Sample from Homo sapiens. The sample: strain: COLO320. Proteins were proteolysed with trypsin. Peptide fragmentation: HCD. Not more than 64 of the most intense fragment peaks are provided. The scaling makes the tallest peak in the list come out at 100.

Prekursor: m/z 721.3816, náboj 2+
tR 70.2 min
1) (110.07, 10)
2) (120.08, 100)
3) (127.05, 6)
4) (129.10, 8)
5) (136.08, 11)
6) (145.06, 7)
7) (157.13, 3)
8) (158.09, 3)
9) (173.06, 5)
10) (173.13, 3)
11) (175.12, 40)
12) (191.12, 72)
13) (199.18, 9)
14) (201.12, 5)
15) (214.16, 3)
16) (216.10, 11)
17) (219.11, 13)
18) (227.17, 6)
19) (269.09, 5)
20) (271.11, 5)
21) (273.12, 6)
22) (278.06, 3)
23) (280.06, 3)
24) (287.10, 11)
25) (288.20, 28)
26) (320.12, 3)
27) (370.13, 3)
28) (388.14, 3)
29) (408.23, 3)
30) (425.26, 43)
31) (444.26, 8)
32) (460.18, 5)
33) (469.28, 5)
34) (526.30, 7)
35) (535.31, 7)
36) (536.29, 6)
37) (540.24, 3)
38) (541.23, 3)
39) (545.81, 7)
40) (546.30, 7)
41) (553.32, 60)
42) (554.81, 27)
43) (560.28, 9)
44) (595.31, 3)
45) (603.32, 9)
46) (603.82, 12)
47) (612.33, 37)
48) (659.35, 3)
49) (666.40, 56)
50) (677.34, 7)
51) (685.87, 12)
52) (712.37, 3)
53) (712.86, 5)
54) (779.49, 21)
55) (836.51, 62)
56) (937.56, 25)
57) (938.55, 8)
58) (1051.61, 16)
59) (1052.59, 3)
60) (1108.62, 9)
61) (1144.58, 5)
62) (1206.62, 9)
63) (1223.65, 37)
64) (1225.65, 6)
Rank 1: AFN(+0.98)GNTGLIQHLR
How sure: 99%
Runners-up: none found
Mods: deamidation on N3; Theoretical neutral mass: 1440.7474 Da; Matched intensity: 87%; From protein: Zinc finger protein with KRAB and SCAN domains 8 (ZKSCAN8, Q15776); Protein positions: 526-538; Organism: Homo sapiens; Neutral mass: 1440.749 Da; Residues whose order the peaks leave open: none
Explained peaks: y1 (175.12); y2 (288.20); y3 (425.26); y4 (553.32); y5 (666.40); y6 (779.49); y7 (836.51); y8 (937.56); y8^2 (469.28); y9 (1051.61); y9^2 (526.30); y10 (1108.62); y10^2 (554.81); y11 (1223.65); y11^2 (612.33); y12^2 (685.87); b2 (219.11); y1-NH3 (158.09); y3-NH3 (408.23); y4-H2O (535.31); y4-NH3 (536.29); y10-H2O^2 (545.81); y10-NH3^2 (546.30); y11-NH3 (1206.62); y11-H2O^2 (603.32); y11-NH3^2 (603.82); a2 (191.12); precursor-H2O^2 (712.37); precursor-NH3^2 (712.86); int N(+0.98)G-CO (145.06); int N(+0.98)G (173.06); int LI-CO (199.18); int NT (216.10); int LI (227.17); int GNT (273.12); int N(+0.98)GN (287.10); int FN(+0.98)G (320.12); int N(+0.98)GNT (388.14); immonium H (110.07); immonium F (120.08)